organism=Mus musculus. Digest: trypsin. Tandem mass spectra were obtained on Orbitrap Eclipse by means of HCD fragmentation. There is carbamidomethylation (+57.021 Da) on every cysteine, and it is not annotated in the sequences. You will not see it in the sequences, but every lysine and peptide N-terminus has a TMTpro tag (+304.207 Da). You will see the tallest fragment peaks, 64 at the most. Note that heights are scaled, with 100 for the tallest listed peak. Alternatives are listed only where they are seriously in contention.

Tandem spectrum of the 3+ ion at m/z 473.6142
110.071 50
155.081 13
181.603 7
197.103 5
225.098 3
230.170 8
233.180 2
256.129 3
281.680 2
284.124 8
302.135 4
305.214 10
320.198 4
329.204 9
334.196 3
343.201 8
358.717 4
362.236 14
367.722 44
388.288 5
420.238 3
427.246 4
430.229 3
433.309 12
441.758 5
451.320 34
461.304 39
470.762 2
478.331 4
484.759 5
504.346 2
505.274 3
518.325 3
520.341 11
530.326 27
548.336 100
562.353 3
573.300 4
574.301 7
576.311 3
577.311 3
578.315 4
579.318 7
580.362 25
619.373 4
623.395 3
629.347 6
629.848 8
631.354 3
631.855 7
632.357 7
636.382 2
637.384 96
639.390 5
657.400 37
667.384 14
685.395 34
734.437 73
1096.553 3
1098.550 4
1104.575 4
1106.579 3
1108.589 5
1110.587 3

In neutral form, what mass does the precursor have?
A neutral mass of 1417.821 Da follows from (m/z − 1.00728) × 3.

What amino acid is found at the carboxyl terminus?
Lysine, symbol K.

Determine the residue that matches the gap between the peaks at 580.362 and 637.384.
Observed difference: 57.022. Matching residue: glycine (G). Residue mass: 57.021.

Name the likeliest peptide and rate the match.
GVSHPGEK (0.99)

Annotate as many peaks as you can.
ion	m/z
y1	451.320
y2	580.362
y3	637.384
y4	734.437
y4(2+)	367.722
b1	362.236
b2	461.304
b3	548.336
b4	685.395
b4(2+)	343.201
b6(2+)	420.238
b7(2+)	484.759
y2-H2O	562.353
y2-H2O(2+)	281.680
y3-H2O	619.373
y4-H2O(2+)	358.717
y5-H2O(2+)	427.246
y6-H2O(2+)	470.762
b3-H2O	530.326
b4-H2O	667.384
b4-H2O(2+)	334.196
a2	433.309
a3	520.341
a4	657.400
int PG	155.081
int SH-CO	197.103
int SH	225.098
int PGE	284.124
Imm-H	110.071
whole tag	305.214

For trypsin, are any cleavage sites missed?
None were missed.